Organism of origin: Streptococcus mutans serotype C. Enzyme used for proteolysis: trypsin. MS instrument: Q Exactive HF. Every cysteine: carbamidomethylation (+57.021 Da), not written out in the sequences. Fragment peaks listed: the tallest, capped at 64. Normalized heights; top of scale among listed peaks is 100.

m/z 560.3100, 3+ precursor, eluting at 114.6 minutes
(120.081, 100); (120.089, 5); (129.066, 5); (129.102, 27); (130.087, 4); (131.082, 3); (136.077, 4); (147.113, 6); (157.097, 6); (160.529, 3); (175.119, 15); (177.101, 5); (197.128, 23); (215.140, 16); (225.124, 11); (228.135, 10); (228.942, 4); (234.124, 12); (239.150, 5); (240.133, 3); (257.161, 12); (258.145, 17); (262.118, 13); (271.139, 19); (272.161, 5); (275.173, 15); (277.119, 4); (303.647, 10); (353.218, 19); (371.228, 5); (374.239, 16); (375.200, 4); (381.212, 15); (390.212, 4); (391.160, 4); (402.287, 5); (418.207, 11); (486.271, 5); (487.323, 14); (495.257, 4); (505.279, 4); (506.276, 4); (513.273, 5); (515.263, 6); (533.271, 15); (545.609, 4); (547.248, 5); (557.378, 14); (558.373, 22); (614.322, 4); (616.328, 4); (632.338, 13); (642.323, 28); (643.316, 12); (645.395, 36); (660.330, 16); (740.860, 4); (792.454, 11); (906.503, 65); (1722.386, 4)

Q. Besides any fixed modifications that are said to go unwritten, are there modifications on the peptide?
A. No, there is none to report.

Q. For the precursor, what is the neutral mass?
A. Take the m/z, subtract 1.00728, multiply what remains by 3, and you get 1677.908 Da.

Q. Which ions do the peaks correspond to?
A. 147.113 (y1), 275.173 (y2), 374.239 (y3), 487.323 (y4), 645.395 (y6), 792.454 (y7), 906.503 (y9), 513.273 (b5), 660.330 (b6), 129.102 (y1-H2O), 130.087 (y1-NH3), 257.161 (y2-H2O), 258.145 (y2-NH3), 632.338 (y12-NH3++), 225.124 (b2-H2O), 381.212 (b4-H2O), 495.257 (b5-H2O), 642.323 (b6-H2O), 643.316 (b6-NH3), 215.140 (a2), 272.161 (a3), 157.097 (internal GV), 228.135 (internal VQ), 234.124 (internal NF-CO), 262.118 (internal NF), 271.139 (internal GVN), 371.228 (internal SALV), 375.200 (internal NFI), 418.207 (internal GVNF), 120.081 (Imm-F)

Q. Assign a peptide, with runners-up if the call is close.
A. EIGVNFIGGFSALVQK
Assignment confidence: 99%